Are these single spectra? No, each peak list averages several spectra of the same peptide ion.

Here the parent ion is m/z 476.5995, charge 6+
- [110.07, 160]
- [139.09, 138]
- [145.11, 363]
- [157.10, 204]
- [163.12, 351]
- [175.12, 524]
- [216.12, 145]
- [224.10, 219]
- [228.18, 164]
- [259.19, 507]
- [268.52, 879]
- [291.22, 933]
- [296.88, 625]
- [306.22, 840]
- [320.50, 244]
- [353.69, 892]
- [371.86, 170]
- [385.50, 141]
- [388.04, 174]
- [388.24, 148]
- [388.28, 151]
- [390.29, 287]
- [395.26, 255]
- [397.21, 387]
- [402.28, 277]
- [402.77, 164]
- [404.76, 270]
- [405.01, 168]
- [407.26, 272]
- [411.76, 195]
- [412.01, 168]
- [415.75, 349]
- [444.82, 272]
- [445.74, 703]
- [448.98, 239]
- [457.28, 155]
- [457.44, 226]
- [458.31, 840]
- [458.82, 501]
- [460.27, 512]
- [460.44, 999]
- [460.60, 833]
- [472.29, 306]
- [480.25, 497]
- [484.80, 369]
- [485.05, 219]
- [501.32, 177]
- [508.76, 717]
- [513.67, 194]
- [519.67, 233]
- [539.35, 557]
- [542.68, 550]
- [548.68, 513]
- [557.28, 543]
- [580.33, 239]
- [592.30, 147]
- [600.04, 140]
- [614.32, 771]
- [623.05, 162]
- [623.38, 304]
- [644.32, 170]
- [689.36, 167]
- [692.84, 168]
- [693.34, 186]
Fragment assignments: 460.44 [p-98^6+ iso1]; 353.69 [y5^2+]; 268.52 [b3^3+]; 306.22 [b4^3+]; 458.31 [b7^3+]; 460.60 [p-98^6+ iso2]; 508.76 [y9-98^2+]; 445.74 [y7^2+]; 557.28 [y10-98^2+]; 175.12 [y1]; 548.68 [b10^3+]; 460.27 [p-98^6+]; 458.82 [b4^2+]; 480.25 [y8-98^2+]; 397.21 [y6^2+]; 145.11 [intact tag]; 402.28 [b3^2+]; 519.67 [b9^3+]; 693.34 [y13-98^2+ iso1]; 644.32 [y12-98^2+]; 692.84 [y13-98^2+]; 689.36 [y5-17]; 402.77 [b3^2+ iso1]; 592.30 [y4-17]; 600.04 [b12^3+]
Likeliest peptide: [+144.1021]-K[+144.1021]NK[+144.1021]LPSK[+144.1021]PSSPGS[+79.9663]PSPMFRR
Confidence: leaning, 80%
Other possibilities: [+144.1021]-K[+144.1021]NK[+144.1021]LPSK[+144.1021]PSSPGSPS[+79.9663]PMFRR, doubtful, 15%
Positional isomers that this scan does not fully resolve.

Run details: The sample under study is from Mus musculus. The fragmentation method was HCD.